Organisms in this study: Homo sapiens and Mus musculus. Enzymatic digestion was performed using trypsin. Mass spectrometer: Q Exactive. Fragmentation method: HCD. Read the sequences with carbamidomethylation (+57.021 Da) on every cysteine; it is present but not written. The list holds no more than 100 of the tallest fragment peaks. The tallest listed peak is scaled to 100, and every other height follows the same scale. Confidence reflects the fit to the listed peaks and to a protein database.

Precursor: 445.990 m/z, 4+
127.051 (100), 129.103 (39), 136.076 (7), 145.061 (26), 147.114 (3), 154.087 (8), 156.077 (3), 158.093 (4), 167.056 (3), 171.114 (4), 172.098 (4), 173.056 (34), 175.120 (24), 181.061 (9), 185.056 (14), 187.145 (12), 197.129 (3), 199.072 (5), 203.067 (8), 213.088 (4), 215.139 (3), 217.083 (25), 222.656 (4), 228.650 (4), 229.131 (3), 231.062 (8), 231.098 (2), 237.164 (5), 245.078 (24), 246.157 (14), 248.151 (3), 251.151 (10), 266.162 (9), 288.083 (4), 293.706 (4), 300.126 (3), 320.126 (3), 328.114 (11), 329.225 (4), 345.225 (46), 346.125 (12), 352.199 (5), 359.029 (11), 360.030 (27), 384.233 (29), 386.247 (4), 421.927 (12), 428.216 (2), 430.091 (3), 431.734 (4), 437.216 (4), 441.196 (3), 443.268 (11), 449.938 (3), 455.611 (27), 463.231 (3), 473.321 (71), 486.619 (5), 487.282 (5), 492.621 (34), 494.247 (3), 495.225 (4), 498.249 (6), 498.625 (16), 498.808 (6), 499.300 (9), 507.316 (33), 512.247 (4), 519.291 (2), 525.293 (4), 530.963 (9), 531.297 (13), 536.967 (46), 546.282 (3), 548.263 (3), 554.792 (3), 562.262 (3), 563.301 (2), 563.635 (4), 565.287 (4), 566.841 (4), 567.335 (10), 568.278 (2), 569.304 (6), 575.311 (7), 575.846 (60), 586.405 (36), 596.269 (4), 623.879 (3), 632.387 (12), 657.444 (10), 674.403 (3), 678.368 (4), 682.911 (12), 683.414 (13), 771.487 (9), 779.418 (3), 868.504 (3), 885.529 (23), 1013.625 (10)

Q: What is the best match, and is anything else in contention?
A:
- GDDETLHKNNALKVAR - 0.99

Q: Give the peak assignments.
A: y4 = 473.32, y10(2+) = 575.85, y3 = 345.23, y14(3+) = 536.97, y5 = 586.41, b2 = 173.06, y9(2+) = 507.32, y10(3+) = 384.23, y12(3+) = 455.61, a2 = 145.06, internal-DE-CO = 217.08, internal-DE = 245.08, y1 = 175.12, y8 = 885.53, y13(3+) = 498.63, y2 = 246.16, y12(2+) iso1 = 683.41, y11(2+) = 632.39, internal-TL-CO = 187.15, internal-DET = 346.13, y11(3+) = 421.93, y12(2+) = 682.91, internal-DET-H2O = 328.11, y8(2+) = 443.27, y10-NH3(2+) = 567.34, y6 = 657.44, y9 = 1013.63, internal-LH = 251.15, internal-HK = 266.16, y7 = 771.49, internal-DD = 231.06, internal-DD-CO = 203.07, y15(3+) = 575.31, internal-TLH = 352.20, y4(2+) = 237.16, y15(4+) = 431.73, b3 = 288.08, y6(2+) = 329.23, internal-ET-H2O = 213.09, y4-NH3(2+) = 228.65, y5(2+) = 293.71, y1-NH3 = 158.09, internal-VA = 171.11, y7(2+) = 386.25, internal-HKNN = 494.25, internal-TL-H2O = 197.13, y12-NH3(2+) = 674.40, y11-NH3(2+) = 623.88, internal-TL = 215.14, y8-NH3 = 868.50, y2-NH3 = 229.13, internal-ET = 231.10